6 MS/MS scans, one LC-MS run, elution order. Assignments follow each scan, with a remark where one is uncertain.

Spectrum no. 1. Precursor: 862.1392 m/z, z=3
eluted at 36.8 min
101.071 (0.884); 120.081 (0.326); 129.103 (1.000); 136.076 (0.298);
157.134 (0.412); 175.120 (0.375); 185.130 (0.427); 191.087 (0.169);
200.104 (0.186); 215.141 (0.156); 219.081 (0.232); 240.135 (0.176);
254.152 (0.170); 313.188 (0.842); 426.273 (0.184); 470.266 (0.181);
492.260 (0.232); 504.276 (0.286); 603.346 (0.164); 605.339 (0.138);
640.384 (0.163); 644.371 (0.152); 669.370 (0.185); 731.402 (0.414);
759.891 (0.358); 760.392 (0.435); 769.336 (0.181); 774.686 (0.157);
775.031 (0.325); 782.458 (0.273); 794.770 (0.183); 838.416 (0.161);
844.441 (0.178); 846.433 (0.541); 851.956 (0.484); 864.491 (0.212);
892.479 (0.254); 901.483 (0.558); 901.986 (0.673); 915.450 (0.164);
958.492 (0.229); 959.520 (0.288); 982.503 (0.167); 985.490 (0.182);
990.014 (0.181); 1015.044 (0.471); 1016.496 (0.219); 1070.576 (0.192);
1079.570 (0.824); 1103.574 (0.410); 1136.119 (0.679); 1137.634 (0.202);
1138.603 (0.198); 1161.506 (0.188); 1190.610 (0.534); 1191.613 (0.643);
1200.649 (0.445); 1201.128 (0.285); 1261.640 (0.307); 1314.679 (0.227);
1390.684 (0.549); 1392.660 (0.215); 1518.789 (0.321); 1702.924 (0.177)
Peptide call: LAQIENIVAIKEASGSLDQVSELR with an M+1 precursor
Confidence in the match: 99%
Source protein: 4-hydroxy-tetrahydrodipicolinate synthase (dapA, A0A1M6B6J5); Residues: 154-177; Residues whose order the peaks leave open: L1-A2, A9-I10, G15-S16, S21-L23
Peak annotations:
101.071 (0.884) <imm(Q)>; 120.081 (0.326) <n/a>; 129.103 (1.000) <n/a>; 136.076 (0.298) <n/a>;
157.134 (0.412) <a2>; 175.120 (0.375) <y1>; 185.130 (0.427) <b2>; 191.087 (0.169) <n/a>;
200.104 (0.186) <int AQ>; 215.141 (0.156) <n/a>; 219.081 (0.232) <n/a>; 240.135 (0.176) <n/a>;
254.152 (0.170) <n/a>; 313.188 (0.842) <b3>; 426.273 (0.184) <b4>; 470.266 (0.181) <int IENI>;
492.260 (0.232) <n/a>; 504.276 (0.286) <y4>; 603.346 (0.164) <y5>; 605.339 (0.138) <n/a>;
640.384 (0.163) <n/a>; 644.371 (0.152) <n/a>; 669.370 (0.185) <b6>; 731.402 (0.414) <y6>;
759.891 (0.358) <y14²⁺>; 760.392 (0.435) <y14²⁺ M+1>; 769.336 (0.181) <n/a>; 774.686 (0.157) <n/a>;
775.031 (0.325) <n/a>; 782.458 (0.273) <n/a>; 794.770 (0.183) <n/a>; 838.416 (0.161) <n/a>;
844.441 (0.178) <n/a>; 846.433 (0.541) <y7>; 851.956 (0.484) <y16²⁺>; 864.491 (0.212) <b8-NH3>;
892.479 (0.254) <y17-H2O²⁺>; 901.483 (0.558) <y17²⁺>; 901.986 (0.673) <y17²⁺ M+1>; 915.450 (0.164) <n/a>;
958.492 (0.229) <n/a>; 959.520 (0.288) <y8>; 982.503 (0.167) <b19-NH3²⁺>; 985.490 (0.182) <n/a>;
990.014 (0.181) <n/a>; 1015.044 (0.471) <y19²⁺>; 1016.496 (0.219) <n/a>; 1070.576 (0.192) <y20-H2O²⁺>;
1079.570 (0.824) <y20²⁺>; 1103.574 (0.410) <y10>; 1136.119 (0.679) <y21²⁺>; 1137.634 (0.202) <n/a>;
1138.603 (0.198) <n/a>; 1161.506 (0.188) <n/a>; 1190.610 (0.534) <y11>; 1191.613 (0.643) <y22-NH3²⁺>;
1200.649 (0.445) <n/a>; 1201.128 (0.285) <n/a>; 1261.640 (0.307) <y12>; 1314.679 (0.227) <n/a>;
1390.684 (0.549) <y13>; 1392.660 (0.215) <n/a>; 1518.789 (0.321) <y14>; 1702.924 (0.177) <y16>

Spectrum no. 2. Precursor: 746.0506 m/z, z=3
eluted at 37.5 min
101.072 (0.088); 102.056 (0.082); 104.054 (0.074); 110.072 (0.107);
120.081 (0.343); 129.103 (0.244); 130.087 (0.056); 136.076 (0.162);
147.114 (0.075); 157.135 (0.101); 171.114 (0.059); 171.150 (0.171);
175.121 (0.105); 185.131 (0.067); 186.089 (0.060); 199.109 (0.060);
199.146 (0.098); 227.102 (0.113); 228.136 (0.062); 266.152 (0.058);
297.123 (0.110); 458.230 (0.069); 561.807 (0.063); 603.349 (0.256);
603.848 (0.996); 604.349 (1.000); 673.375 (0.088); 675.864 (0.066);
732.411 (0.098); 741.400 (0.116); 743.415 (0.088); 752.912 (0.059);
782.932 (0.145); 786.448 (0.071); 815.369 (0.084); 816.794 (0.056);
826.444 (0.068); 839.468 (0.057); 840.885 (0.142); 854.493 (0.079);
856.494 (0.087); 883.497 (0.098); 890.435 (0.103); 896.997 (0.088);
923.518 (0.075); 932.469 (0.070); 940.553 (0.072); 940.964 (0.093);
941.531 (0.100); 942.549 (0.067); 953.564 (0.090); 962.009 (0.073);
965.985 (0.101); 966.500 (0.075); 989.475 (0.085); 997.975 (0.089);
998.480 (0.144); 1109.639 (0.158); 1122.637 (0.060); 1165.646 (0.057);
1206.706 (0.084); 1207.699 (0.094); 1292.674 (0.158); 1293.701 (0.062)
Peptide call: EGQEDLTLEVAQHLGNN(deam)IVR
Confidence in the match: 50%
Next best: EGQEDLTLEVAQHLGN(deam)NIVR (prob. 40%)
Same sequence; the site is what is uncertain.
Source protein: ATP synthase subunit beta (atpD, A0A1M6HP77); Residues: 35-54
Peak annotations for the leading candidate:
101.072 (0.088) <imm(Q)>; 102.056 (0.082) <a1>; 104.054 (0.074) <n/a>; 110.072 (0.107) <imm(H)>;
120.081 (0.343) <n/a>; 129.103 (0.244) <n/a>; 130.087 (0.056) <n/a>; 136.076 (0.162) <n/a>;
147.114 (0.075) <n/a>; 157.135 (0.101) <n/a>; 171.114 (0.059) <n/a>; 171.150 (0.171) <n/a>;
175.121 (0.105) <y1>; 185.131 (0.067) <n/a>; 186.089 (0.060) <n/a>; 199.109 (0.060) <n/a>;
199.146 (0.098) <n/a>; 227.102 (0.113) <n/a>; 228.136 (0.062) <n/a>; 266.152 (0.058) <n/a>;
297.123 (0.110) <b3-H2O>; 458.230 (0.069) <n/a>; 561.807 (0.063) <y10²⁺>; 603.349 (0.256) <n/a>;
603.848 (0.996) <n/a>; 604.349 (1.000) <n/a>; 673.375 (0.088) <y6>; 675.864 (0.066) <y12²⁺>;
732.411 (0.098) <y13²⁺>; 741.400 (0.116) <n/a>; 743.415 (0.088) <n/a>; 752.912 (0.059) <n/a>;
782.932 (0.145) <y14²⁺>; 786.448 (0.071) <y7>; 815.369 (0.084) <n/a>; 816.794 (0.056) <n/a>;
826.444 (0.068) <n/a>; 839.468 (0.057) <y15²⁺>; 840.885 (0.142) <n/a>; 854.493 (0.079) <n/a>;
856.494 (0.087) <n/a>; 883.497 (0.098) <n/a>; 890.435 (0.103) <n/a>; 896.997 (0.088) <y16²⁺>;
923.518 (0.075) <y8>; 932.469 (0.070) <n/a>; 940.553 (0.072) <n/a>; 940.964 (0.093) <n/a>;
941.531 (0.100) <n/a>; 942.549 (0.067) <n/a>; 953.564 (0.090) <n/a>; 962.009 (0.073) <n/a>;
965.985 (0.101) <n/a>; 966.500 (0.075) <n/a>; 989.475 (0.085) <n/a>; 997.975 (0.089) <n/a>;
998.480 (0.144) <n/a>; 1109.639 (0.158) <n/a>; 1122.637 (0.060) <n/a>; 1165.646 (0.057) <n/a>;
1206.706 (0.084) <n/a>; 1207.699 (0.094) <n/a>; 1292.674 (0.158) <n/a>; 1293.701 (0.062) <n/a>

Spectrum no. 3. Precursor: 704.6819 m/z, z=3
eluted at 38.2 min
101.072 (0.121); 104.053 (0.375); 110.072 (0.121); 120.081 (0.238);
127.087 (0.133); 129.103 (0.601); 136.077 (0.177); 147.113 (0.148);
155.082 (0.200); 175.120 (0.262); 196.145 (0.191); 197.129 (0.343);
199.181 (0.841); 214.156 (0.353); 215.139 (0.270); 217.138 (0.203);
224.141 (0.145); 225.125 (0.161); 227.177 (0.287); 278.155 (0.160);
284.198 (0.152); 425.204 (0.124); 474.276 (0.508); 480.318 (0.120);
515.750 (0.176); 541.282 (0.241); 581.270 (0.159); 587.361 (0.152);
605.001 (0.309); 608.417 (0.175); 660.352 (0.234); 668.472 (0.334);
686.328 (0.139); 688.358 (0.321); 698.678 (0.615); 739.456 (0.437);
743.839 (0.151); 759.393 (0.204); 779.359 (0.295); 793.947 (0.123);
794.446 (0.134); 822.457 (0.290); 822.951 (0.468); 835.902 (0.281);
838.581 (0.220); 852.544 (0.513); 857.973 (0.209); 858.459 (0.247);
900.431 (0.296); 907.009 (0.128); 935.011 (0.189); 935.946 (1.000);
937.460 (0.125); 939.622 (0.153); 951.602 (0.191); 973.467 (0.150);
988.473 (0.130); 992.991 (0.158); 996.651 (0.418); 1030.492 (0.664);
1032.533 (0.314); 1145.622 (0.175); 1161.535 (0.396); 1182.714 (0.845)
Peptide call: QLAELADVYVNDAFGTAHR with a sodium ion in place of a proton (+21.982 Da) (unlocalised)
Confidence in the match: 90%
Source protein: Phosphoglycerate kinase (pgk, A0A1M6C497); Residues: 133-151
Peak annotations:
101.072 (0.121) <a1>; 104.053 (0.375) <n/a>; 110.072 (0.121) <imm(H)>; 120.081 (0.238) <imm(F)>;
127.087 (0.133) <n/a>; 129.103 (0.601) <n/a>; 136.077 (0.177) <imm(Y)>; 147.113 (0.148) <n/a>;
155.082 (0.200) <n/a>; 175.120 (0.262) <y1>; 196.145 (0.191) <n/a>; 197.129 (0.343) <n/a>;
199.181 (0.841) <n/a>; 214.156 (0.353) <a2>; 215.139 (0.270) <n/a>; 217.138 (0.203) <n/a>;
224.141 (0.145) <b2-H2O>; 225.125 (0.161) <b2-NH3>; 227.177 (0.287) <n/a>; 278.155 (0.160) <n/a>;
284.198 (0.152) <n/a>; 425.204 (0.124) <b4-NH3>; 474.276 (0.508) <n/a>; 480.318 (0.120) <n/a>;
515.750 (0.176) <n/a>; 541.282 (0.241) <y5>; 581.270 (0.159) <n/a>; 587.361 (0.152) <n/a>;
605.001 (0.309) <n/a>; 608.417 (0.175) <n/a>; 660.352 (0.234) <n/a>; 668.472 (0.334) <n/a>;
686.328 (0.139) <n/a>; 688.358 (0.321) <y6>; 698.678 (0.615) <precursor-H2O³⁺>; 739.456 (0.437) <n/a>;
743.839 (0.151) <y13²⁺>; 759.393 (0.204) <y7>; 779.359 (0.295) <y14²⁺>; 793.947 (0.123) <n/a>;
794.446 (0.134) <n/a>; 822.457 (0.290) <n/a>; 822.951 (0.468) <n/a>; 835.902 (0.281) <y15²⁺>;
838.581 (0.220) <n/a>; 852.544 (0.513) <n/a>; 857.973 (0.209) <n/a>; 858.459 (0.247) <n/a>;
900.431 (0.296) <y16²⁺>; 907.009 (0.128) <n/a>; 935.011 (0.189) <n/a>; 935.946 (1.000) <y17²⁺>;
937.460 (0.125) <n/a>; 939.622 (0.153) <n/a>; 951.602 (0.191) <n/a>; 973.467 (0.150) <n/a>;
988.473 (0.130) <y9>; 992.991 (0.158) <n/a>; 996.651 (0.418) <n/a>; 1030.492 (0.664) <n/a>;
1032.533 (0.314) <n/a>; 1145.622 (0.175) <n/a>; 1161.535 (0.396) <n/a>; 1182.714 (0.845) <n/a>

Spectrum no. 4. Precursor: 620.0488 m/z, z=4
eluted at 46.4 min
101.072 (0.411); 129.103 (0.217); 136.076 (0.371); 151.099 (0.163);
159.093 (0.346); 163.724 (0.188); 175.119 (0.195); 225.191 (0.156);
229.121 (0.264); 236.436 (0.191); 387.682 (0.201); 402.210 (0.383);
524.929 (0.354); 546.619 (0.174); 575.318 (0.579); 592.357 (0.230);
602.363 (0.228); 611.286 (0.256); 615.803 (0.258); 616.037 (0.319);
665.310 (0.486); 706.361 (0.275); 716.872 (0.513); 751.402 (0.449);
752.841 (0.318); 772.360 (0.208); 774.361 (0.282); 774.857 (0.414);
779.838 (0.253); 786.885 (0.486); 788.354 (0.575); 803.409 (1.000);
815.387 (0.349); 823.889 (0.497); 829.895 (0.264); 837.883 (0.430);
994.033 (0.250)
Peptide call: QDLRDNYPFGLFAVPMSDVVR and a calcium ion in place of two protons (+37.947 Da), position not fixed by the fragments
Confidence in the match: 40%
Peak annotations:
101.072 (0.411) <a1>; 129.103 (0.217) <n/a>; 136.076 (0.371) <imm(Y)>; 151.099 (0.163) <n/a>;
159.093 (0.346) <n/a>; 163.724 (0.188) <n/a>; 175.119 (0.195) <y1>; 225.191 (0.156) <n/a>;
229.121 (0.264) <n/a>; 236.436 (0.191) <n/a>; 387.682 (0.201) <n/a>; 402.210 (0.383) <y7²⁺>;
524.929 (0.354) <n/a>; 546.619 (0.174) <n/a>; 575.318 (0.579) <y5>; 592.357 (0.230) <n/a>;
602.363 (0.228) <n/a>; 611.286 (0.256) <n/a>; 615.803 (0.258) <precursor-NH3⁴⁺>; 616.037 (0.319) <n/a>;
665.310 (0.486) <n/a>; 706.361 (0.275) <y6>; 716.872 (0.513) <n/a>; 751.402 (0.449) <n/a>;
752.841 (0.318) <b12²⁺>; 772.360 (0.208) <n/a>; 774.361 (0.282) <n/a>; 774.857 (0.414) <n/a>;
779.838 (0.253) <b13-NH3²⁺>; 786.885 (0.486) <n/a>; 788.354 (0.575) <b13²⁺>; 803.409 (1.000) <y7>;
815.387 (0.349) <n/a>; 823.889 (0.497) <n/a>; 829.895 (0.264) <n/a>; 837.883 (0.430) <b14²⁺>;
994.033 (0.250) <n/a>

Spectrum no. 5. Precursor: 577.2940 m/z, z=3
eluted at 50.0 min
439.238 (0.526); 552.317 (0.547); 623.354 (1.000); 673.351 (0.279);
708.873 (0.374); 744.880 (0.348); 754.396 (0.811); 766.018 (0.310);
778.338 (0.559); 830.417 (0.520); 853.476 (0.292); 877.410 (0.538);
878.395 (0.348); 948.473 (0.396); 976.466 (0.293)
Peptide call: AGNAALEEVVMALYTR with a sodium ion in place of a proton (+21.982 Da) (unlocalised)
Confidence in the match: 90%
Source protein: 2-isopropylmalate synthase (leuA, A0A1M6E579); Residues: 236-251
Peak annotations:
439.238 (0.526) <y3>; 552.317 (0.547) <y4>; 623.354 (1.000) <y5>; 673.351 (0.279) <y11²⁺>;
708.873 (0.374) <y12²⁺>; 744.880 (0.348) <n/a>; 754.396 (0.811) <y6>; 766.018 (0.310) <n/a>;
778.338 (0.559) <b8>; 830.417 (0.520) <n/a>; 853.476 (0.292) <y7>; 877.410 (0.538) <b9>;
878.395 (0.348) <n/a>; 948.473 (0.396) <n/a>; 976.466 (0.293) <b10>

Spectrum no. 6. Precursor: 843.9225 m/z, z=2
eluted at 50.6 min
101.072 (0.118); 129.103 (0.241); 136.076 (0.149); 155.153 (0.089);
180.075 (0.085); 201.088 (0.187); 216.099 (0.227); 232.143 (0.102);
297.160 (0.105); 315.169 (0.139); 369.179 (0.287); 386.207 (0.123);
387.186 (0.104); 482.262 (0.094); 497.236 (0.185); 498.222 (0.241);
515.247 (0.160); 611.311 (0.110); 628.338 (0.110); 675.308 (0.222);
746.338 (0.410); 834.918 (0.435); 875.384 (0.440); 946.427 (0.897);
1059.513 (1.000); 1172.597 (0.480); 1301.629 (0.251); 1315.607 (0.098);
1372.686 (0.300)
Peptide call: QSVAEILAEAANEEGR
Confidence in the match: 50%
Next best: QSVAEIIAEAANEEGR (prob. 50%)
These differ only by I and L, which have the same mass.
Peak annotations for the leading candidate:
101.072 (0.118) <a1>; 129.103 (0.241) <n/a>; 136.076 (0.149) <n/a>; 155.153 (0.089) <n/a>;
180.075 (0.085) <n/a>; 201.088 (0.187) <int AE>; 216.099 (0.227) <b2>; 232.143 (0.102) <y2>;
297.160 (0.105) <b3-H2O>; 315.169 (0.139) <b3>; 369.179 (0.287) <b4-NH3>; 386.207 (0.123) <b4>;
387.186 (0.104) <n/a>; 482.262 (0.094) <n/a>; 497.236 (0.185) <b5-H2O>; 498.222 (0.241) <b5-NH3>;
515.247 (0.160) <b5>; 611.311 (0.110) <b6-NH3>; 628.338 (0.110) <b6>; 675.308 (0.222) <y6>;
746.338 (0.410) <y7>; 834.918 (0.435) <precursor-H2O²⁺>; 875.384 (0.440) <y8>; 946.427 (0.897) <y9>;
1059.513 (1.000) <y10>; 1172.597 (0.480) <y11>; 1301.629 (0.251) <y12>; 1315.607 (0.098) <n/a>;
1372.686 (0.300) <y13>

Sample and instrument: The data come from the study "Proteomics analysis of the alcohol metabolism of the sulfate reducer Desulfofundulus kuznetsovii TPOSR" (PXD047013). Taxonomy: Desulfofundulus sp. TPOSR. The study asks which enzymes a newly isolated thermophilic sulfate reducer uses to oxidise methanol, since its methyl transferase operon is incomplete. Cells were grown with sulfate and methanol, ethanol or lactate as electron donor, in medium with or without cobalt and vitamin B12, and whole-cell proteomes were compared by label-free quantification. Sample conditions: strain: TPOSR (DSM 110707); genome: GCF_011393055.1; material: cells; treatment: lactate (20 mM) as electron donor; time: mid-exponential phase. Proteins were digested with trypsin. Fragmentation: HCD; instrument: Orbitrap Exploris 480.